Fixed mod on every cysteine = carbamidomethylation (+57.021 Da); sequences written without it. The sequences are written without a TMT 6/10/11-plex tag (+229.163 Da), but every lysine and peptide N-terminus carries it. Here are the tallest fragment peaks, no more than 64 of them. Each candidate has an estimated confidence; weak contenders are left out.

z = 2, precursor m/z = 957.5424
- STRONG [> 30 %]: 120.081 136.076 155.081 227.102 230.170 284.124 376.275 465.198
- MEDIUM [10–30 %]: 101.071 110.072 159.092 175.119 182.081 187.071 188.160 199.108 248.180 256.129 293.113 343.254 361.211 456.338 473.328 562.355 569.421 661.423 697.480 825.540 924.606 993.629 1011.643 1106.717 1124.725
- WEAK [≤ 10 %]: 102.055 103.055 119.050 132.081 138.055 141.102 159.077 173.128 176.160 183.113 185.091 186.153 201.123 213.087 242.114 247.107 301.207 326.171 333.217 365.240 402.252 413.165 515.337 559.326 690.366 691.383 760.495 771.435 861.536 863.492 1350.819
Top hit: LLLQQVSLPEVPGEY [very strong]
Modifications: only the fixed ones; Calculated mass: 1913.0713 Da; Matched intensity: 48%; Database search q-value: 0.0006; Source protein: Alpha-2-macroglobulin (A2M, Q7SIH1); Taxon: Bos taurus; Termini: one end was not made by the enzyme
Fragment ions: 101.071 is immonium Q, 102.055 is immonium E, 136.076 is immonium Y, 182.081 is y1, 230.170 is whole tag, 284.124 is internal PGE, 293.113 is y2-H2O, 326.171 is internal PEV, 343.254 is b1, 456.338 is b2, 465.198 is y4, 569.421 is b3, 697.480 is b4, 825.540 is b5, 924.606 is b6, 993.629 is b7-H2O, 1011.643 is b7, 1106.717 is b8-H2O, 1124.725 is b8, 1350.819 is b10

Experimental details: The biological material was derived from Bos taurus. Conditions of this sample: material: serum. Digestion was done with trypsin. Run on Q Exactive.